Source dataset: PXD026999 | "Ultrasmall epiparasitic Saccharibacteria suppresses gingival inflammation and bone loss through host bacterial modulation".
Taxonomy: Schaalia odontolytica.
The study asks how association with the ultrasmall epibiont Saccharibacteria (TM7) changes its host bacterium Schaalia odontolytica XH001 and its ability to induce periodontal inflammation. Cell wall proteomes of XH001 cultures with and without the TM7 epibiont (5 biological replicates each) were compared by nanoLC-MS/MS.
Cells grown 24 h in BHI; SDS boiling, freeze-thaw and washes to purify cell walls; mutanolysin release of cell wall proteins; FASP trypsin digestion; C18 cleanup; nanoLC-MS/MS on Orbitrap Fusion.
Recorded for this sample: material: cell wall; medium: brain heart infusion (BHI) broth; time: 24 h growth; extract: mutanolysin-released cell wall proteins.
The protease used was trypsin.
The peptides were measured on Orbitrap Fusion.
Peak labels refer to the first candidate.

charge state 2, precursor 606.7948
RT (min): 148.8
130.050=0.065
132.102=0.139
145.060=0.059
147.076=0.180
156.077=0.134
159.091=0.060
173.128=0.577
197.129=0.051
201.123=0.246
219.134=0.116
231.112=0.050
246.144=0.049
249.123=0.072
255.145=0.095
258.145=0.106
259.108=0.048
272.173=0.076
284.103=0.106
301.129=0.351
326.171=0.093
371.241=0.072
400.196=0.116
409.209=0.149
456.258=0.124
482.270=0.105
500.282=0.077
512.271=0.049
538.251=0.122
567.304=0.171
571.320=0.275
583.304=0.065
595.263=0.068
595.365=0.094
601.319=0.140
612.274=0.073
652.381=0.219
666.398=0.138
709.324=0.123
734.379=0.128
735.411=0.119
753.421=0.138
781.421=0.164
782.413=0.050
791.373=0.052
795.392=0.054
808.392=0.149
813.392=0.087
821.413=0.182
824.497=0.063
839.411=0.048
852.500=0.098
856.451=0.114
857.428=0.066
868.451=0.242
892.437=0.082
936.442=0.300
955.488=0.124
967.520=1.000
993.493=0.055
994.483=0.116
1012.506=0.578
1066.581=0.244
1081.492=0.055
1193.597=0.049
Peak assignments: [(132.102, "y1"), (219.134, "y2"), (601.319, "y6"), (813.392, "y8"), (301.129, "b2"), (400.196, "b3"), (612.274, "b5"), (709.324, "b6"), (808.392, "b7"), (1081.492, "b10"), (201.123, "y2-H2O"), (258.145, "y3-H2O"), (583.304, "y6-H2O"), (795.392, "y8-H2O"), (284.103, "b2-NH3"), (791.373, "b7-NH3"), (326.171, "int PVE"), (409.209, "int VPDP"), (538.251, "int PDPVE"), (159.091, "immonium W")]
Possible peptides:
#1 WNVPDPVEGSL (0.90)
Formula: C55H81N13O18; Share of listed intensity explained: 26%; Bonds covered: 7 of 10; Precursor neutral mass: 1211.575 Da; Termini: one end was not made by the enzyme; Residues whose order the peaks leave open: W1-N2, P4-D5, E8-G9